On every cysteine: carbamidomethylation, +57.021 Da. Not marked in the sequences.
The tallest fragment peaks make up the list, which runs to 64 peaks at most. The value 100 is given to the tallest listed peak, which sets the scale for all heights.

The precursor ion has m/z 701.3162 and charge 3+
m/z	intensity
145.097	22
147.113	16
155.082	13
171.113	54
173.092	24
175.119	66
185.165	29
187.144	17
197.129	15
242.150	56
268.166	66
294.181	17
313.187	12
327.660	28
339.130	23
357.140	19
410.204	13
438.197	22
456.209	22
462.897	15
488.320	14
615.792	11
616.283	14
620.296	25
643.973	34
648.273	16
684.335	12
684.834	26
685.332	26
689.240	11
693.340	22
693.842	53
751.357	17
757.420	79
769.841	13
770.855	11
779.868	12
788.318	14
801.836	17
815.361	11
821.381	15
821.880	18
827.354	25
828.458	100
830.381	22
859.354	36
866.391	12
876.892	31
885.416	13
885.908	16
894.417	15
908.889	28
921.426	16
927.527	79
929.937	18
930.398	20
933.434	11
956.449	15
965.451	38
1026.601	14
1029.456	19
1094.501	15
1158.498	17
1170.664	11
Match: ATLVDGSYHEVDSSEM[+15.9949]AFK, high, 99%
Matched intensity: 28%; Cleavages seen: 9 of 18; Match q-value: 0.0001; Observed mass: 2100.927 Da; Residues the ladder does not order: A1-T2, G6-H9, V11-D12, S13-A17
Assignments: {"145.097": "a2", "147.113": "y1", "155.082": "b2-H2O", "173.092": "b2", "268.166": "b3-H2O", "294.181": "y2", "751.357": "y7-CH4SO", "769.841": "y14-CH4SO 2+", "801.836": "y14 2+", "815.361": "y7", "827.354": "y15-CH4SO 2+", "859.354": "y15 2+", "866.391": "y8-CH4SO", "876.892": "y16-CH4SO 2+", "908.889": "y16 2+", "965.451": "y9-CH4SO", "1029.456": "y9", "1094.501": "y10-CH4SO", "1158.498": "y10"}

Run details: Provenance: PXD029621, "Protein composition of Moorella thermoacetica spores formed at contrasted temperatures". The sample originates from Moorella thermoacetica ATCC 39073. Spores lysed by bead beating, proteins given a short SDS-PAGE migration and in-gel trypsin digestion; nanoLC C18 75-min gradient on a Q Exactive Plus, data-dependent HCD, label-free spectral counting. Sample conditions: strain: ATCC 39073; material: spores; treatment: sporulation at 55 °C; medium: meat liver agar; extract: total spore protein extract. The digest was prepared with trypsin. Note that the data were acquired on Exactive Plus with HCD fragmentation.